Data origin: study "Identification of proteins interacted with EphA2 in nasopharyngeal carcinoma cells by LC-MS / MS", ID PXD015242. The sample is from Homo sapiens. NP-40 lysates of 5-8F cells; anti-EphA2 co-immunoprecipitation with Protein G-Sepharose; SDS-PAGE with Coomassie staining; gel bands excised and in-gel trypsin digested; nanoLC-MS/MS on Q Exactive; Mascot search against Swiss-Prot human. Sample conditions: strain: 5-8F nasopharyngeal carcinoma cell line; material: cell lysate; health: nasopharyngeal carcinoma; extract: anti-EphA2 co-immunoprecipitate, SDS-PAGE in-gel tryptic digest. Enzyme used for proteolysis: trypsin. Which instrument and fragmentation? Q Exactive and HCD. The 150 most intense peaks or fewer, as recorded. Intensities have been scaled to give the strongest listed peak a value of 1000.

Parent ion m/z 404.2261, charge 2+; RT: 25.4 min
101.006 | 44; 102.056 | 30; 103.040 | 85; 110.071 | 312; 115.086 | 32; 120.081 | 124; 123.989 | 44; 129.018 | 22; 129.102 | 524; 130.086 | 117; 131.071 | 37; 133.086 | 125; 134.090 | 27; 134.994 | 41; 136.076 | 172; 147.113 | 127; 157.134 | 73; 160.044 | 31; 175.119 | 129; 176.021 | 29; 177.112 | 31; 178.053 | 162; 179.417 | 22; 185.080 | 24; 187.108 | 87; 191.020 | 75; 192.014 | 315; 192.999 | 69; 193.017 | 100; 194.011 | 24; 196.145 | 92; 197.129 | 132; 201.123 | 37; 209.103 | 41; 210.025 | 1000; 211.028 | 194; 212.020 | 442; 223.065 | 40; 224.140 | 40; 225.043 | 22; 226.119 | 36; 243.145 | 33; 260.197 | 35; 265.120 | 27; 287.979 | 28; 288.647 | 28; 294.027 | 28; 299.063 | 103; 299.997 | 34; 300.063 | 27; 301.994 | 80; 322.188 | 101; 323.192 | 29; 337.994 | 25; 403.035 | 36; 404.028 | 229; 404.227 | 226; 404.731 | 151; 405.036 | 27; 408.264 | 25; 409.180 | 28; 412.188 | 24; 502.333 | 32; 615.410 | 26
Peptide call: no confident match
Measured neutral mass: 806.438 Da